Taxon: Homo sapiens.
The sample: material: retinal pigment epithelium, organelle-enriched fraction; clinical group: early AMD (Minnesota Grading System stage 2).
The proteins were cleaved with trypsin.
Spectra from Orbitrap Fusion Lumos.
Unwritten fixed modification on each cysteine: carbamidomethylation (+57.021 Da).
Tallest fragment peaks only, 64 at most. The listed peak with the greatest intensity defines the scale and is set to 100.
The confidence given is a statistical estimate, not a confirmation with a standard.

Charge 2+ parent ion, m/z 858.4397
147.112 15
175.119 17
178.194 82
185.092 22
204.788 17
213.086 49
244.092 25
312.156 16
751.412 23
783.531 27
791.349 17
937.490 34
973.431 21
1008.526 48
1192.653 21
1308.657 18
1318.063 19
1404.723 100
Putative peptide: DPVPDLAAWVTSFAAR, highly likely, 90%
Elemental formula: C79H118N20O23; Calculated monoisotopic mass: 1714.8679 Da; Error: -1.8 ppm; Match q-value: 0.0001; Species: Homo sapiens; Residues the ladder does not order: D1-P2, P4-D5, L6-A7, V10-A15
Assignments: 175.119 = y1, 751.412 = y7, 937.490 = y8, 1008.526 = y9, 1192.653 = y11, 1404.723 = y13, 213.086 = b2, 312.156 = b3, 185.092 = a2